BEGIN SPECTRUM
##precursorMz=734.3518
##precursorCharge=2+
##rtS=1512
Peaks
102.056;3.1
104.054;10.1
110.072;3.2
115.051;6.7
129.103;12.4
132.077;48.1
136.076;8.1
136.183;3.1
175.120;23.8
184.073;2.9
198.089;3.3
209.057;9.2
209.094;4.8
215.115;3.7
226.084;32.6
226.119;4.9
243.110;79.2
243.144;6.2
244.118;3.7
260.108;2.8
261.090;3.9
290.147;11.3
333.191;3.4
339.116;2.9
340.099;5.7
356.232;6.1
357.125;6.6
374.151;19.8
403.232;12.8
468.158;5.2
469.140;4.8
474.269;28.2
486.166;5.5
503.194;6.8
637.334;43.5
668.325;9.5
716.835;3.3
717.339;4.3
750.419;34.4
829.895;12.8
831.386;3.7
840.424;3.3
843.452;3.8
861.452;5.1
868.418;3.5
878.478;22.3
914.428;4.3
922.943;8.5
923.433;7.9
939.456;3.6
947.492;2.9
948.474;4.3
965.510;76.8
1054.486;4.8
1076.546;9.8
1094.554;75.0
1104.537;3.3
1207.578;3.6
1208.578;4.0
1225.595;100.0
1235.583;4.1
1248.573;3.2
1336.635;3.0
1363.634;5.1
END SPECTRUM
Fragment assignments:
175.120,y1
290.147,y2
403.232,y3
474.269,y4
637.334,y5
750.419,y6
878.478,y7
965.510,y8
1094.554,y9
1225.595,y10
243.110,b2
374.151,b3
503.194,b4
861.452,y7-NH3
947.492,y8-H2O
1076.546,y9-H2O
1207.578,y10-H2O
1208.578,y10-NH3
1336.635,y11-NH3
668.325,y11-H2O++
226.084,b2-NH3
357.125,b3-NH3
486.166,b4-NH3
215.115,a2
260.108,int. QM
261.090,int. ME
102.056,imm(E)
104.054,imm(M)
136.076,imm(Y)
Possible sequences:
* NQMESQLYALDR [secure]
Molecular formula: C61H98N18O22S
Precursor mass error: +4.5 ppm
Explained intensity: 75%
Source protein: Methylenetetrahydrofolate reductase (DEACI_0514, A0A8S0X389)
Protein positions: 91-102
Protein's organism: Acididesulfobacillus acetoxydans
Measured neutral mass: 1466.689 Da

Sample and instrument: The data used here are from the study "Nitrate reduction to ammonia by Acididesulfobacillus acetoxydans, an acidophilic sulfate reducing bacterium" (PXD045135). Species: Acididesulfobacillus acetoxydans. Experimental condition: strain: DSM 29876; material: cells; medium: anoxic basal medium with glycerol and yeast extract; time: mid-exponential phase; treatment: nitrate as electron acceptor (20 mM nitrate). Protein digestion was performed with trypsin. Instrument: Orbitrap Exploris 480 (fragmentation by HCD).